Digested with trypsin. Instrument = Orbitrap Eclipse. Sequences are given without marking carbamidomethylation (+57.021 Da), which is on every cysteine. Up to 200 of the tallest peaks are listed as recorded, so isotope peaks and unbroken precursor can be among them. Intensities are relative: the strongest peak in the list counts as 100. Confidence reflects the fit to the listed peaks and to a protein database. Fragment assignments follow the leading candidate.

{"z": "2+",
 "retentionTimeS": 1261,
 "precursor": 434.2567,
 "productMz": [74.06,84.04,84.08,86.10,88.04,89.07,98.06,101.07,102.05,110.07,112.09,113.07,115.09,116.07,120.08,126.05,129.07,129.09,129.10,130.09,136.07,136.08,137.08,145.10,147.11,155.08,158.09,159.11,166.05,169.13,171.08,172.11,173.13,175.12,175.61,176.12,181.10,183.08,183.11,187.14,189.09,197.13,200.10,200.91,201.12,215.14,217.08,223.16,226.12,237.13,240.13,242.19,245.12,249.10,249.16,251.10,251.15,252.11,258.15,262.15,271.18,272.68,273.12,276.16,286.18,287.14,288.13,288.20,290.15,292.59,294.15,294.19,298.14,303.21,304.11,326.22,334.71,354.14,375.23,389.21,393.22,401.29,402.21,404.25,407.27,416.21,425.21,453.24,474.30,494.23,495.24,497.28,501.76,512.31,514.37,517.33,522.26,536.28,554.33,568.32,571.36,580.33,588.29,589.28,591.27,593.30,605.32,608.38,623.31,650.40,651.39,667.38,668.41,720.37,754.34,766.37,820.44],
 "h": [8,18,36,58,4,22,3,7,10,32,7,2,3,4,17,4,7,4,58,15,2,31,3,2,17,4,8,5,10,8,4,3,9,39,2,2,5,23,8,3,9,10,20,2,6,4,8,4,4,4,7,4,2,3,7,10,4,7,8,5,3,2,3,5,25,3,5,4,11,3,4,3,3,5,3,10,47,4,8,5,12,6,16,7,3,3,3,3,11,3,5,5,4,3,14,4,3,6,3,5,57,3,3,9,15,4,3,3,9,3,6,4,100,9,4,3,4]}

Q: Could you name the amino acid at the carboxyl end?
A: That is arginine (R).

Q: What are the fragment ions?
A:
84.04,Q-NH3 immonium
86.10,L/I immonium
101.07,Q immonium
112.09,R-NH3 immonium
158.09,y1-NH3
172.11,a2
175.12,y1
176.12,y1 isotope
183.08,b2-NH3
200.10,b2
245.12,y2-NH3
262.15,y2
286.18,y5++
334.71,y6++
375.23,y3
474.30,y4
554.33,y5-NH3
571.36,y5
650.40,y6-H2O
668.41,y6

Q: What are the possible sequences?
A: AQPPVLSR
Estimated probability: 0.99

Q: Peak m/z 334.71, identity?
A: mz=334.71; ion=y6++; description=the last 6 residues (PPVLSR), charge 2+

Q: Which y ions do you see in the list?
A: y1, y2, y3, y4, y5 and y6.